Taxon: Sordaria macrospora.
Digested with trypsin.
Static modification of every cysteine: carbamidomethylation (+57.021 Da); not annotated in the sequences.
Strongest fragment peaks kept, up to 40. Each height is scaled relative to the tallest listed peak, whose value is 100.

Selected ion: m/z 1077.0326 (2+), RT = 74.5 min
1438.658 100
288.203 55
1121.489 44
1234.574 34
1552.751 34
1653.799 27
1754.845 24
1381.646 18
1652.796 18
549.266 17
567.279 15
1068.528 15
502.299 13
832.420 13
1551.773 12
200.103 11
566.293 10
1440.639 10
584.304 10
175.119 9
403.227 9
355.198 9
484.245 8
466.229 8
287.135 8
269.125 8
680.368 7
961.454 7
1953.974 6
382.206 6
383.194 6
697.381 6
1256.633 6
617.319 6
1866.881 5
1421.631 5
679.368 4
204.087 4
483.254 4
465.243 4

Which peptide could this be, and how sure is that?
- QASLTTIGFICESQDVDLR, almost certain

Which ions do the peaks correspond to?
175.119 y1, 200.103 b2, 269.125 b3-H2O, 287.135 b3, 288.203 y2, 382.206 b4-H2O, 383.194 b4-NH3, 403.227 y3, 483.254 b5-H2O, 484.245 b5-NH3, 502.299 y4, 584.304 b6-H2O, 617.319 y5, 697.381 b7-H2O, 832.420 y7, 961.454 y8, 1068.528 prec-NH3^2+, 1121.489 y9, 1234.574 y10, 1381.646 y11, 1421.631 y12-NH3, 1438.658 y12, 1652.796 y14, 1653.799 y14 iso1, 1953.974 y17